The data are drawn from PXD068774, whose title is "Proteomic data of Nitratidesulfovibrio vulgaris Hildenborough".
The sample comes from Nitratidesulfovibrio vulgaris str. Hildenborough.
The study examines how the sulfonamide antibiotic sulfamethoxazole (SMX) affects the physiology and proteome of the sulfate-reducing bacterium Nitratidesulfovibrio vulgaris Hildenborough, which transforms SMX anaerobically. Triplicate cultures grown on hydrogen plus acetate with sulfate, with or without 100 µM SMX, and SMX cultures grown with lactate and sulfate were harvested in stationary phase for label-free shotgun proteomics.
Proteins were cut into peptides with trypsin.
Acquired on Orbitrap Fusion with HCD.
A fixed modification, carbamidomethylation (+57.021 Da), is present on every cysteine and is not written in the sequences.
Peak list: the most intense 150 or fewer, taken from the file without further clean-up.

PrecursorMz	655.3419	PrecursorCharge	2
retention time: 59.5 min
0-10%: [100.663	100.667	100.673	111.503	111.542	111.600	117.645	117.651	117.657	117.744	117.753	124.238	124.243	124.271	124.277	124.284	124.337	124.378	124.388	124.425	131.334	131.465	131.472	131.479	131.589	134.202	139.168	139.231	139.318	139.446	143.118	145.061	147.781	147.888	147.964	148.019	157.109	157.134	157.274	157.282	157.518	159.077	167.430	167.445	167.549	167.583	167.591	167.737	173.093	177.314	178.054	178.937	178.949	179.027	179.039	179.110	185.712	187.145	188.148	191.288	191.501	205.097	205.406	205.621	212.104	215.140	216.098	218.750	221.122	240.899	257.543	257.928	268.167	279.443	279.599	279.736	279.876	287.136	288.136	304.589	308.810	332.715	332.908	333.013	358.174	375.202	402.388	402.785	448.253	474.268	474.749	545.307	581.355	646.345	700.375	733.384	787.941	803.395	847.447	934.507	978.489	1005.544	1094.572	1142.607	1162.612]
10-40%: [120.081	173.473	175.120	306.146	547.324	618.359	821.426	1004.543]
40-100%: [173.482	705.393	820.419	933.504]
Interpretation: FGTALDSAVSSVR
Confidence: 99%
Formula: C56H92N16O20
Share of listed intensity explained: 44%
Bond coverage: 10 of 12
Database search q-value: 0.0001
Source protein: Methyl-accepting chemotaxis protein (DVU_1962, Q72AN0)
Location: 214-226
Precursor neutral mass: 1308.669 Da
Residues the ladder does not order: S10-V12
Fragment annotation: y1 at 175.120, y4 at 448.253, y5 at 547.324, y6 at 618.359, y7 at 705.393, y8 at 820.419, y9 at 933.504, y10 at 1004.543, y12 at 1162.612, b2 at 205.097, b3 at 306.146, y1-18 at 157.109, y8-17 at 803.395, b3-18 at 288.136, int(GT) at 159.077, int(TA) at 173.093, imm. F at 120.081, y8 isotope at 821.426, y9 isotope at 934.507, y10 isotope at 1005.544
Likely co-fragmented peptide: SGAAAAEISDLSASSTAVAER, charge 3, m/z 655.32; its peaks: b2 at 145.061, b3 at 216.098, b4 at 287.136, b5 at 358.174, y3 at 375.202, y4 at 474.268, y5 at 545.307, y7 at 733.384, y10 at 978.489